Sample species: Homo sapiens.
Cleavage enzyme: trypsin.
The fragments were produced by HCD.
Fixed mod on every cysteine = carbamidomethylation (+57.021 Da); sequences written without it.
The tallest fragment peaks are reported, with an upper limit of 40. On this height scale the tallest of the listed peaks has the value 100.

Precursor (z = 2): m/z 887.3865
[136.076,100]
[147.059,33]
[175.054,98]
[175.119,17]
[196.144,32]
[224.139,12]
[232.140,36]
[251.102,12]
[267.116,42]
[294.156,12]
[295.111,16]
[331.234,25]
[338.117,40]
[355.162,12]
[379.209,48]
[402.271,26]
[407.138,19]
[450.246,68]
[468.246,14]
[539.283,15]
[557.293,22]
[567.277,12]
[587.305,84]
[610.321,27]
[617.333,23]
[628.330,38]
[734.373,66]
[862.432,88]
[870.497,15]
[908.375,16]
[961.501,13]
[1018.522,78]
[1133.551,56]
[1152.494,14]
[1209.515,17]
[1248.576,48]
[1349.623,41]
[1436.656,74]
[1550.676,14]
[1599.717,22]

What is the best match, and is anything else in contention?
(+43.01)-MYSTDDGVQFHAFGR (99%)

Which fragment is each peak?
imm. Y (136.08); b1 (175.05); y7 (862.43); y5 (587.31); y9 (1018.52); y13 (1436.66); y4 (450.25); y6 (734.37); y10 (1133.55); y11 (1248.58); y3 (379.21); y12 (1349.62); b2 (338.12); y2 (232.14); a1 (147.06); y14 (1599.72); b3-H2O (407.14); y1 (175.12); y8 (961.50); int. YS (251.10); y10^2 (567.28)

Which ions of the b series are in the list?
b1 and b2.

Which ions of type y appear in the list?
y1, y2, y3, y4, y5, y6, y7, y8, y9, y10, y11, y12, y13 and y14.

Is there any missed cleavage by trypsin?
None.

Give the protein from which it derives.
116 kDa U5 small nuclear ribonucleoprotein component (EFTUD2, Q15029), residues 481 to 495.